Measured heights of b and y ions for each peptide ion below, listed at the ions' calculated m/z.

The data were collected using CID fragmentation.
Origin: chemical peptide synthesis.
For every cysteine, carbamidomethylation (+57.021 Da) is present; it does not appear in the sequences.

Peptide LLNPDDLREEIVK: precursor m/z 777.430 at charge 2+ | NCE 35
227.175 | 3 (b2),
246.181 | 8 (y2),
341.218 | 12 (b3),
359.265 | 9 (y3),
443.771 | 3 (y7 2+),
469.259 | 2 (b8 2+),
488.308 | 7 (y4),
501.285 | 5 (y8 2+),
533.780 | 2 (b9 2+),
553.298 | 6 (b5),
558.798 | 3 (y9 2+),
598.301 | 16 (b10 2+),
607.325 | 60 (y10 2+),
617.350 | 21 (y5),
654.843 | 11 (b11 2+),
664.346 | 100 (y11 2+),
668.325 | 9 (b6),
704.378 | 4 (b12 2+),
720.888 | 18 (y12 2+),
886.536 | 37 (y7),
937.510 | 4 (b8),
1001.563 | 23 (y8),
1066.553 | 12 (b9),
1116.589 | 4 (y9),
1195.595 | 37 (b10),
1213.642 | 64 (y10),
1308.679 | 39 (b11),
1327.685 | 13 (y11),
1407.748 | 41 (b12)

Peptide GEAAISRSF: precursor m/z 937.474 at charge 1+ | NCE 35
329.146 | 4 (b4),
409.219 | 2 (y3),
442.230 | 3 (b5),
496.251 | 3 (y4),
529.262 | 1 (b6),
609.336 | 2 (y5),
680.373 | 3 (y6),
685.363 | 23 (b7),
751.410 | 100 (y7),
772.395 | 12 (b8)

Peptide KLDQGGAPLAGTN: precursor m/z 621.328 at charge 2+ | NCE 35
234.108 | 6 (y2),
242.186 | 1 (b2),
291.130 | 12 (y3),
357.213 | 5 (b3),
362.167 | 14 (y4),
440.748 | 3 (b9 2+),
475.251 | 2 (y5),
476.267 | 3 (b10 2+),
485.272 | 6 (b4),
504.777 | 4 (b11 2+),
542.293 | 6 (b5),
555.301 | 58 (b12 2+),
572.304 | 91 (y6),
599.315 | 7 (b6),
643.341 | 6 (y7),
670.352 | 100 (b7),
700.362 | 3 (y8),
757.384 | 10 (y9),
767.405 | 2 (b8),
880.489 | 57 (b9),
885.442 | 6 (y10),
951.526 | 67 (b10),
1000.469 | 3 (y11),
1008.547 | 17 (b11),
1109.595 | 21 (b12)

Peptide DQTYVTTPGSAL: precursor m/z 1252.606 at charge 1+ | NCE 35
444.245 | 83 (y5),
508.204 | 3 (b4),
545.293 | 46 (y6),
607.272 | 17 (b5),
646.341 | 27 (y7),
708.320 | 7 (b6),
745.409 | 18 (y8),
809.368 | 89 (b7),
906.420 | 3 (b8),
908.472 | 20 (y9),
1009.520 | 6 (y10),
1050.474 | 45 (b10),
1121.511 | 100 (b11),
1137.579 | 4 (y11)